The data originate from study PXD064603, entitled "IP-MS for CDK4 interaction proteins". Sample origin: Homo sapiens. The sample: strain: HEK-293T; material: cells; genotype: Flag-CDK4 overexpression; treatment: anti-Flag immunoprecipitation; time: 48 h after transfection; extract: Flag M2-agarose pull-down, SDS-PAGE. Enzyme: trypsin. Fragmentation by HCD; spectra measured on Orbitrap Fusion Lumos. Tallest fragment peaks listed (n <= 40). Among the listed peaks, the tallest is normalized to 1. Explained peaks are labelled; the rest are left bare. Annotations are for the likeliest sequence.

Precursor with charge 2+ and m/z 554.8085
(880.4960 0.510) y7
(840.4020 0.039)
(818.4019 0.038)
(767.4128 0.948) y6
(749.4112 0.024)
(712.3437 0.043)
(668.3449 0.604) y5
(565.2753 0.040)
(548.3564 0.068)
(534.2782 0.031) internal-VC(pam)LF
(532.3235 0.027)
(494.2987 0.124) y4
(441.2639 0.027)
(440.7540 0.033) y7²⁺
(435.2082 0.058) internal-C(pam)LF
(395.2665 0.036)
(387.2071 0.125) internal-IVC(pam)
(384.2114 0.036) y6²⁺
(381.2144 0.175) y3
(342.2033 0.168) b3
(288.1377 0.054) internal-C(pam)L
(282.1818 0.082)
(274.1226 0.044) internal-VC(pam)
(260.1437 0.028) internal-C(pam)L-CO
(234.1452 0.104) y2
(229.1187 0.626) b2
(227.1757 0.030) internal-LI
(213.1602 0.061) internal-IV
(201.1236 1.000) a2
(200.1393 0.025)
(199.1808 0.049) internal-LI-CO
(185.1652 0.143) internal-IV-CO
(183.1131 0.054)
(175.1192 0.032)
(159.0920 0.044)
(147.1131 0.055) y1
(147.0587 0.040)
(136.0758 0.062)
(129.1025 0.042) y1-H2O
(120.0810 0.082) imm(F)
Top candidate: DLIVC(pam)LFSK
Reliability: 90%
Could also be: none in contention
Chemical formula: C51H85N11O14S
Theoretical neutral mass: 1107.5998 Da
Bonds covered: 7 of 8
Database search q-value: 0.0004
Protein: Unconventional myosin-Id (MYO1D, O94832)
Taxon: Homo sapiens
Residues the ladder does not order: D1-L2